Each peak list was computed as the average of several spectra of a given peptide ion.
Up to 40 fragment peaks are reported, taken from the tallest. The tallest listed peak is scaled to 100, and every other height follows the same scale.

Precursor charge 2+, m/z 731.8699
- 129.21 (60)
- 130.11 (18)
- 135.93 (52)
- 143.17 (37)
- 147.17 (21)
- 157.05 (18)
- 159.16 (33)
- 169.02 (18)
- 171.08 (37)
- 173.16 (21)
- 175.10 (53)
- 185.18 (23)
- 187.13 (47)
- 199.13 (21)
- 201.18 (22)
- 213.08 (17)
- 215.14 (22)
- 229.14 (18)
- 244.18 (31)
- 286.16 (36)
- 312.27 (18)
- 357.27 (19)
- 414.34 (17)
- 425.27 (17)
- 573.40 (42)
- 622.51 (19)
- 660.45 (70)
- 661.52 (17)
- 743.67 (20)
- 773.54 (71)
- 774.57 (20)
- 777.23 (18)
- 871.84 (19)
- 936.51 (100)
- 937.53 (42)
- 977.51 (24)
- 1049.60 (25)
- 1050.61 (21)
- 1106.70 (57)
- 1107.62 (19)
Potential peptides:
* GLDAGLYLSPWDR, probability 0.99
PTMs: none
Chemical formula: C67H99N17O20
Matched intensity: 62%
Residues the ladder does not order: G1-L2, P10-D12
Interpreted peaks:
- 175.10: y1
- 573.40: y4
- 660.45: y5
- 773.54: y6
- 936.51: y7
- 1049.60: y8
- 1106.70: y9
- 171.08: b2
- 286.16: b3
- 357.27: b4
- 414.34: b5
- 157.05: y1-H2O
- 143.17: a2
- 135.93: Y immonium
- 159.16: W immonium
- 661.52: y5 13C
- 774.57: y6 13C
- 937.53: y7 13C
- 1050.61: y8 13C
- 1107.62: y9 13C

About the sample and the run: Derived from Zea mays. Fragmentation by HCD. Low-resolution MS/MS; allow 0.5 m/z on fragment masses.